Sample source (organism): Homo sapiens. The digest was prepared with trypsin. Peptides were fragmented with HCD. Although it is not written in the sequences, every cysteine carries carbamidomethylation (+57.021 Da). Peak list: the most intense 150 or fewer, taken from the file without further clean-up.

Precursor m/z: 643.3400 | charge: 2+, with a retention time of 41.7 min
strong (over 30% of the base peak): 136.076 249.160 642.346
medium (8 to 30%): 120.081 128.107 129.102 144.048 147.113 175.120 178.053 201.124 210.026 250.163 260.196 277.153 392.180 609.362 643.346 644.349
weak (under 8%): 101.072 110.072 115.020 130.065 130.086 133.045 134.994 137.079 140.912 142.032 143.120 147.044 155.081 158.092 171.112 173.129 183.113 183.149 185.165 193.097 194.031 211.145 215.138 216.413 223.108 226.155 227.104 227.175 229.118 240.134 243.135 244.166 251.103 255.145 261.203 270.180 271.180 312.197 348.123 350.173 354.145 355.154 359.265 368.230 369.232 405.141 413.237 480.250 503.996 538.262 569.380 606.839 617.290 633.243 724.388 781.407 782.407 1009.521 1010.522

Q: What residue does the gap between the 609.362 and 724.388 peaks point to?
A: The match is asparagine (N) with deamidation: gap 115.026, residue mass 115.027.

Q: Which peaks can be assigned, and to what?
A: 147.113 = y1; 260.196 = y2; 359.265 = y3; 609.362 = y5; 724.388 = y6; 781.407 = y7; 1009.521 = y9; 277.153 = b2; 392.180 = b3; 129.102 = y1-H2O; 130.086 = y1-NH3; 249.160 = a2; 143.120 = internal-LG-CO; 171.112 = internal-LG; 201.124 = internal-ID-CO; 223.108 = internal-SY-CO; 229.118 = internal-ID; 251.103 = internal-SY; 350.173 = internal-SYV; 136.076 = imm Y; 137.079 = imm Y isotope; 250.163 = a2 isotope; 782.407 = y7 isotope; 1010.522 = y9 isotope

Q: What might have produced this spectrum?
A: YIDLGN[+0.9840]SYVLK (confidence 0.99)

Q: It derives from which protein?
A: Cation channel sperm-associated auxiliary subunit beta (CATSPERB, Q9H7T0), residues 735 to 745.

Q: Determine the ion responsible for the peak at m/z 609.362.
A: Ion: y5. m/z: 609.362. Corresponds to the last 5 residues (SYVLK), charge 1+.